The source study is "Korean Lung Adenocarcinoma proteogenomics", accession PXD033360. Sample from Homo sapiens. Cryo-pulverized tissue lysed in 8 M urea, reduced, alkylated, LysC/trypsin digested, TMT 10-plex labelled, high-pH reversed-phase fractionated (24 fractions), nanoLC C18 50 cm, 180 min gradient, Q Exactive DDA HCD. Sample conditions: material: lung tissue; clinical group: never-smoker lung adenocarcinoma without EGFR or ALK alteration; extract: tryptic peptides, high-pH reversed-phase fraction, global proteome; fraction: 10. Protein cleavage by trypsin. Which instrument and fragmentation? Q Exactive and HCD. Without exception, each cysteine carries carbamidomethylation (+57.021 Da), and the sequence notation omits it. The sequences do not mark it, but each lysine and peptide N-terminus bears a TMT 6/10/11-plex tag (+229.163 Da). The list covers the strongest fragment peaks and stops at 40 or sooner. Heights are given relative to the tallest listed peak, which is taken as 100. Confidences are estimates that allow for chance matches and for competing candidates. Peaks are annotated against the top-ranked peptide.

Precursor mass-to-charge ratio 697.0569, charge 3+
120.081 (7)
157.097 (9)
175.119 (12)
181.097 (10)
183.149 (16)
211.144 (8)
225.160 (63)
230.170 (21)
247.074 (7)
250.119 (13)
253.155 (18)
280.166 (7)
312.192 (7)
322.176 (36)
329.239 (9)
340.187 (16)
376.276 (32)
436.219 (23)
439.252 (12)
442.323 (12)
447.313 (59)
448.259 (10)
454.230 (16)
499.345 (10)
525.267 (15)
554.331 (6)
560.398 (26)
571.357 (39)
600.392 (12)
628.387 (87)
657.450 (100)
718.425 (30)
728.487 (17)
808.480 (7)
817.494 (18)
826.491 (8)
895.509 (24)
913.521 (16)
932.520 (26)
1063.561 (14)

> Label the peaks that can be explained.
b4+ (628.387) | y5+ (571.357) | y6+ (718.425) | y8+ (932.520) | b7-H2O+ (895.509) | intact tag (230.170) | y7+ (817.494) | b7+ (913.521) | y9+ (1063.561) | b2+ (442.323) | a4+ (600.392) | y1+ (175.119) | b3+ (499.345) | b1+ (329.239) | b6+ (826.491) | imm(F) (120.081) | b6-H2O+ (808.480) | y5-NH3+ (554.331)

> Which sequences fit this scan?
VIGEPTSLMDVFPTVVR, probability 99%

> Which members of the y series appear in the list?
y1, y5, y6, y7, y8 and y9.

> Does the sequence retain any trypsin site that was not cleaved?
None were missed.

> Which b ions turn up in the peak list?
b1, b2, b3, b4, b6 and b7.